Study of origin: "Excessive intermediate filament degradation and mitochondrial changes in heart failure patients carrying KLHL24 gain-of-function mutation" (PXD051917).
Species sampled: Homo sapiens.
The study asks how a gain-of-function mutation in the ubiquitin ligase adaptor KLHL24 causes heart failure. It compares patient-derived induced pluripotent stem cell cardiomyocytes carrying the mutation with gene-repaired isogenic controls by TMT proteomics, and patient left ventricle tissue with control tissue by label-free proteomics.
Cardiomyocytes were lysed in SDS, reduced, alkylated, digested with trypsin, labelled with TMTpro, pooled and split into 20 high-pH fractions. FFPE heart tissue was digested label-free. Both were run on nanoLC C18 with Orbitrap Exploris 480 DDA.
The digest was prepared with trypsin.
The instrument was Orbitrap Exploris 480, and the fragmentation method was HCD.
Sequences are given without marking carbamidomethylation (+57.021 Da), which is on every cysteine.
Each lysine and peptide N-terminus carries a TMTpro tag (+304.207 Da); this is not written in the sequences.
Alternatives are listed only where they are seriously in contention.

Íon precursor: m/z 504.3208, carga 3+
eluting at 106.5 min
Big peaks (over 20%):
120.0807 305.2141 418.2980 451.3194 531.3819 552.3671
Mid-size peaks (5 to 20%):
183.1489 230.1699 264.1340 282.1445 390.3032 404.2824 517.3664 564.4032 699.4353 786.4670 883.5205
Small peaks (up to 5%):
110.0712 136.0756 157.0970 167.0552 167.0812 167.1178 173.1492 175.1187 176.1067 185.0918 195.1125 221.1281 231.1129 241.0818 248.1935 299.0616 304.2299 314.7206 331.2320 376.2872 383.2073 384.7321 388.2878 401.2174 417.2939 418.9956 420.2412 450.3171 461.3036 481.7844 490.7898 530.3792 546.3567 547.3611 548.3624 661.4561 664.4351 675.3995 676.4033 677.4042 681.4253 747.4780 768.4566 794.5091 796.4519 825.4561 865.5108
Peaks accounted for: 120.0807 [imm F]; 157.0970 [int PS-CO]; 167.0812 [int PS-H2O]; 167.1178 [int PP-CO]; 185.0918 [int PS]; 195.1125 [int PP]; 264.1340 [int PPS-H2O]; 282.1445 [int PPS]; 305.2141 [intact tag]; 384.7321 [y4-H2O^2]; 390.3032 [a1]; 418.2980 [b1]; 451.3194 [y1]; 481.7844 [y6-H2O^2]; 490.7898 [y6^2]; 531.3819 [b2]; 552.3671 [y2]; 681.4253 [y3-H2O]; 699.4353 [y3]; 768.4566 [y4-H2O]; 786.4670 [y4]; 794.5091 [b5-H2O]; 865.5108 [y5-H2O]; 883.5205 [y5]
Sequence: LIPPSFTK
Certainty: 0.50
Not ruled out: IIPPSFTK, 0.50
Observed mass: 1509.941 Da